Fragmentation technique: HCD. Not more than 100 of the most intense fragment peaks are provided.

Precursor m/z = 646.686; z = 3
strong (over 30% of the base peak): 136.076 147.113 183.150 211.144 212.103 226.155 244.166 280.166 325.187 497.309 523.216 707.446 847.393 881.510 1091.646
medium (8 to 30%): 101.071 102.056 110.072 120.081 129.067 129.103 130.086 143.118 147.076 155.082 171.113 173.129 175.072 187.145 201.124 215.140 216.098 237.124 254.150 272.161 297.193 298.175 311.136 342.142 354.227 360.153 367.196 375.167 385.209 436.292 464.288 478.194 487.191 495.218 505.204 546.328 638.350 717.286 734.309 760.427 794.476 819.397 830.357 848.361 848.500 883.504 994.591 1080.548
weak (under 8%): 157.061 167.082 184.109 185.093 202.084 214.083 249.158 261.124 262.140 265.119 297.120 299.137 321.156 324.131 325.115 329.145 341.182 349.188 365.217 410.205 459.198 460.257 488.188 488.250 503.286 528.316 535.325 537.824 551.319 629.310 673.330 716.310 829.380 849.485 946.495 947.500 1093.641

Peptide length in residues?
The peptide is 20 residues long.

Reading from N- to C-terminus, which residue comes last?
Lysine, written K.

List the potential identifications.
SSGGAYPNIPLSSPLPGVPK
Posterior probability: 99%

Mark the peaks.
y2 (244.166), y5 (497.309), PN internal (212.103), IP-CO internal (183.150), y9 (881.510), y11 (1091.646), y7 (707.446), imm(Y) (136.076), PNI internal (325.187), IP internal (211.144), y2-H2O (226.155), b6 (523.216), y1 (147.113), b9 (847.393), PLS-H2O internal (280.166), b8 (734.309), y1-H2O (129.103), PGV internal (254.150), y11^2+ (546.328), PLPGV internal (464.288), a2 (147.076), b5-H2O (342.142), b6-H2O (505.204), y8 (794.476), b2 (175.072), b5 (360.153), PLS internal (298.175), y7^2+ (354.227), y1-NH3 (130.086), PG internal (155.082), GA internal (129.067), a6 (495.218), y10 (994.591), YPN internal (375.167), LS internal (201.124), b8-NH3 (717.286), LS-CO internal (173.129), PLSS internal (385.209), a9 (819.397), GA-CO internal (101.071), b2-H2O (157.061), SP internal (185.093), y5^2+ (249.158), b9-H2O (829.380), PLPG internal (365.217), YP internal (261.124), b3-H2O (214.083), PN-CO internal (184.109), SP-H2O internal (167.082), YPNI internal (488.250), SGG internal (202.084), PNIPL internal (535.325)